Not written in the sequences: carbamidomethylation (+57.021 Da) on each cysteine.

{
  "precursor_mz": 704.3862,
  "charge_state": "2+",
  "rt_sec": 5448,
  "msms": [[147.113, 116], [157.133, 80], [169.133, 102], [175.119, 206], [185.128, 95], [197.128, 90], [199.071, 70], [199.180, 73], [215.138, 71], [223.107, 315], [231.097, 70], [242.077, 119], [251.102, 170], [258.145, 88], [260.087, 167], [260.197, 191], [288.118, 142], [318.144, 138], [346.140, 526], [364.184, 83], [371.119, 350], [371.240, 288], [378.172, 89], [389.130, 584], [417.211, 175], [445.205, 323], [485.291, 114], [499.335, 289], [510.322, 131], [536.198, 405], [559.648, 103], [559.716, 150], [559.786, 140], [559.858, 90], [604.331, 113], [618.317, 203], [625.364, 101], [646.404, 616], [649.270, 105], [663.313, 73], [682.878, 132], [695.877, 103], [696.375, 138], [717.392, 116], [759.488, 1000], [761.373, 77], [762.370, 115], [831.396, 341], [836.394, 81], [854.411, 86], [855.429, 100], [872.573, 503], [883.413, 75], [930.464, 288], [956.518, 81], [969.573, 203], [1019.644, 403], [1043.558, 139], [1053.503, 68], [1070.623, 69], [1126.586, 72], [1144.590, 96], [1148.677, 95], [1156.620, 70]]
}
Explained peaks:
175.12  y_1+ +R
371.24  y_3+ +PV
499.34  y_4+ +K
646.40  y_5+ +F
759.49  y_6+ +L
872.57  y_7+ +I
1019.64  y_8+ +F
510.32  y_8++
1148.68  y_9+ +E
625.36  y_10++ +T
260.09  b_2+ +(+43.01)-DT
389.13  b_3+ +E
536.20  b_4+ +F
762.37  b_6+ +IL
242.08  b_2-H2O+
371.12  b_3-H2O+
695.88  precursor-NH3++
169.13  internal PV-CO
197.13  internal PV
231.10  internal TE
696.38  precursor-NH3++ isotope
Proposed peptide: (+43.01)-DTEFILFKPVR (confidence 99%)
Modifications: carbamylation on the N-terminus
Intensity explained: 50%
Bond coverage: 9 of 10
Organism: Homo sapiens
Order not fixed by the main ion series: P9-V10

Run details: The material is from Homo sapiens. Recorded for this sample: strain: NB4; material: cells; medium: RPMI-1640; method: label-free nanoLC-MS/MS, Q Exactive, Top10 HCD. The peptides result from digestion with trypsin. Ion dissociation was performed by HCD.